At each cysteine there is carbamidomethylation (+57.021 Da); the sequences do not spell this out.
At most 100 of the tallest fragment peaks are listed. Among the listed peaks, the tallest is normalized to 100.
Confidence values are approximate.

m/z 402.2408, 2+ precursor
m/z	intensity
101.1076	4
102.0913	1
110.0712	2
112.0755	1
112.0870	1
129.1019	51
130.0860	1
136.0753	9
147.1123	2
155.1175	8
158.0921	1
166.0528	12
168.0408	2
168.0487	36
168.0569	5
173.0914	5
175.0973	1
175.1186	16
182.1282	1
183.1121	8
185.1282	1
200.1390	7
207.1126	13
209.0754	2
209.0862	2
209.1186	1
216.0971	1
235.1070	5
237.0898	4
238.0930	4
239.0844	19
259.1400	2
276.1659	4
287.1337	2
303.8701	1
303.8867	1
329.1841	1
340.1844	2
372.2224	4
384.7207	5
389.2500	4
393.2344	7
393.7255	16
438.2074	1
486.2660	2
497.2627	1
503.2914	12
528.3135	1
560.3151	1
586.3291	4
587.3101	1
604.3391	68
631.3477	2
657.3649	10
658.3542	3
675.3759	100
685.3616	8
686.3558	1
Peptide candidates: {"KATNLTR": "firm, 99%"}
Modified residues: none; Molecular formula: C33H62N12O11; Error: +1.2 ppm; Intensity explained: 58%; Bond coverage: 6 of 6; Protein match: Lipopolysaccharide-responsive and beige-like anchor protein (LRBA, P50851); Protein's organism: Homo sapiens; Observed mass: 802.467 Da; Stretches of unproven order: none
Interpreted peaks:
m/z 175.1186: y1
m/z 276.1659: y2
m/z 389.2500: y3
m/z 503.2914: y4
m/z 604.3391: y5
m/z 675.3759: y6
m/z 200.1390: b2
m/z 528.3135: b5
m/z 158.0921: y1-NH3
m/z 259.1400: y2-NH3
m/z 372.2224: y3-NH3
m/z 486.2660: y4-NH3
m/z 586.3291: y5-H2O
m/z 587.3101: y5-NH3
m/z 657.3649: y6-H2O
m/z 658.3542: y6-NH3
m/z 329.1841: y6-H2O(2+)
m/z 182.1282: b2-H2O
m/z 183.1121: b2-NH3
m/z 101.1076: a1
m/z 393.2344: p-H2O(2+)
m/z 393.7255: p-NH3(2+)
m/z 173.0914: int. AT
m/z 216.0971: int. TN
m/z 287.1337: int. ATN
m/z 112.0870: R-NH3 immonium

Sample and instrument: In terms of species, the sample is from Homo sapiens. Conditions of this sample: material: right atrium biopsy; clinical group: mitral valve regurgitation; fraction: 11. The protein sample was treated with trypsin for digestion. Instrument = Q Exactive; fragmentation = HCD.